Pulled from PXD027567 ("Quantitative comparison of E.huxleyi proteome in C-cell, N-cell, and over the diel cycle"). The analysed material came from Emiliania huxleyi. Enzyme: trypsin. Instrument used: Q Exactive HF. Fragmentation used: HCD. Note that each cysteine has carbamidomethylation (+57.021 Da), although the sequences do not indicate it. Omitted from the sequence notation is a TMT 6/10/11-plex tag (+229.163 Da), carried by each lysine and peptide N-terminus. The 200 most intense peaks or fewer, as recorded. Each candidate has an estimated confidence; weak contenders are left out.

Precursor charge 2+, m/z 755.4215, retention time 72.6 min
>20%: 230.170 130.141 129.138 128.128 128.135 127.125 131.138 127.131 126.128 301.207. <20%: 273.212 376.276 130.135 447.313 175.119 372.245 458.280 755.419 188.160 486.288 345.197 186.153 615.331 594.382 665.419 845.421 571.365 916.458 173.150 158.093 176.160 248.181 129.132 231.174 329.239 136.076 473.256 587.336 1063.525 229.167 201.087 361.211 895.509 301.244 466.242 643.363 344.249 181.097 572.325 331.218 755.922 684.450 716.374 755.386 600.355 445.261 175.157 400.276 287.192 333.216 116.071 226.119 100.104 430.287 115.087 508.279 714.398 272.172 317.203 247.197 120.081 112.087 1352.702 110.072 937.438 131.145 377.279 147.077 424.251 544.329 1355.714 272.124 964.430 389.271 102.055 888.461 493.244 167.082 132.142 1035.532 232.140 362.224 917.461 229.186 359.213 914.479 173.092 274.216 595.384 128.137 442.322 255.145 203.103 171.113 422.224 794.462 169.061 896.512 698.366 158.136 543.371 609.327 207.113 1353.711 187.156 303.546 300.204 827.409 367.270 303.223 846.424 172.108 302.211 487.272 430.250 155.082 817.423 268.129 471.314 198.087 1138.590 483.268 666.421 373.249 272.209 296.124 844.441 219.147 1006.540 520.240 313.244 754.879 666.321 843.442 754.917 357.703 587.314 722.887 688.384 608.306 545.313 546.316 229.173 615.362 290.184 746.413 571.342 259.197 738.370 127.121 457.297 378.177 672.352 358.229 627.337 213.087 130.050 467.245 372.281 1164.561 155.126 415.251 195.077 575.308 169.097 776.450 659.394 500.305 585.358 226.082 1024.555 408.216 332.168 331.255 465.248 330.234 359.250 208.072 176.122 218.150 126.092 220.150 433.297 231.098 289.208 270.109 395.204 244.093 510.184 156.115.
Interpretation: AANETEAFAK (prob. 99%)
Mods: only the fixed ones
Theoretical neutral mass: 1508.8241 Da
Error: +2.9 ppm
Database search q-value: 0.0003
Neutral mass: 1508.828 Da
Order not shown by the fragments: none
Marked peaks: 102.055 imm(E), 120.081 imm(F), 126.128 reporter, 127.121 reporter, 127.125 reporter, 127.131 reporter, 128.128 reporter, 128.135 reporter, 128.137 reporter, 129.132 reporter, 129.138 reporter, 130.135 reporter, 130.141 reporter, 131.138 reporter, 131.145 reporter, 132.142 reporter isotope, 230.170 intact tag, 231.174 intact tag isotope, 273.212 a1, 274.216 a1 isotope, 301.207 b1, 302.211 b1 isotope, 344.249 a2, 359.250 y1-NH3, 372.245 b2, 373.249 b2 isotope, 376.276 y1, 377.279 y1 isotope, 430.287 y2-NH3, 447.313 y2, 486.288 b3, 587.336 a4, 594.382 y3, 595.384 y3 isotope, 615.331 b4, 665.419 y4, 666.421 y4 isotope, 688.384 a5, 698.366 b5-H2O, 716.374 b5, 746.413 precursor-H2O++, 755.419 precursor++, 755.922 precursor++ isotope, 776.450 y5-H2O, 794.462 y5, 817.423 a6, 827.409 b6-H2O, 845.421 b6, 846.424 b6 isotope, 888.461 a7, 895.509 y6, 896.512 y6 isotope, 916.458 b7, 917.461 b7 isotope, 1006.540 y7-H2O, 1024.555 y7, 1035.532 a8, 1063.525 b8, 1138.590 y8